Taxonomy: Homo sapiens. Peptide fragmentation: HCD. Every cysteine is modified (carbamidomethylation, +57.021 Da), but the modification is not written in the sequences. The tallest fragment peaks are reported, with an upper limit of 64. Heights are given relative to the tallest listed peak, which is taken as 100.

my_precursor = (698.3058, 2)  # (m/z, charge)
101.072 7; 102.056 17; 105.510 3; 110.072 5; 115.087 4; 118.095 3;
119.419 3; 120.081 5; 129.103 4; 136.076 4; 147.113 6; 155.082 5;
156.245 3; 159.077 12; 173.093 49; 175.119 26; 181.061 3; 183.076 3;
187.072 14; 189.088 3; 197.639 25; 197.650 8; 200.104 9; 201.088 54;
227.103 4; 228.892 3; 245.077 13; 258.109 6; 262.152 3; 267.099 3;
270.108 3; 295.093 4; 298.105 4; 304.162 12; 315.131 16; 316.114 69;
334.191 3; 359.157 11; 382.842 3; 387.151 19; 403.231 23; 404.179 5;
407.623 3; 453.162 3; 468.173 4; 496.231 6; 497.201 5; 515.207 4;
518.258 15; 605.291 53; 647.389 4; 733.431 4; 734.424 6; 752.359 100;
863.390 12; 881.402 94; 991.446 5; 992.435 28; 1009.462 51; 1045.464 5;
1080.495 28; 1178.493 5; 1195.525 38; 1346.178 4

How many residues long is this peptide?
12 residues.

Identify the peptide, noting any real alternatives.
AEDAQEFSDVER (0.99)

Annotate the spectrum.
175.119 y1
304.162 y2
403.231 y3
518.258 y4
605.291 y5
752.359 y6
881.402 y7
1009.462 y8
1080.495 y9
1195.525 y10
201.088 b2
316.114 b3
387.151 b4
515.207 b5
863.390 y7-H2O
991.446 y8-H2O
992.435 y8-NH3
496.231 y8-H2O 2+
1178.493 y10-NH3
183.076 b2-H2O
298.105 b3-H2O
497.201 b5-H2O
173.093 a2
359.157 a4
159.077 int. DA-CO
187.072 int. DA
200.104 int. AQ
245.077 int. ED
258.109 int. QE
315.131 int. DAQ
101.072 imm Q
102.056 imm E
120.081 imm F

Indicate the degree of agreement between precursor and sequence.
The m/z calculates to 698.3048, so the error is +1.5 ppm.

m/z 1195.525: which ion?
m/z 1195.525 is labelled y10, which refers to the last 10 residues (DAQEFSDVER), charge 1+.

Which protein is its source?
Protein S100-A14 (S100A14, Q9HCY8), residues 9 to 20.

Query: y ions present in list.
y1, y2, y3, y4, y5, y6, y7, y8, y9 and y10.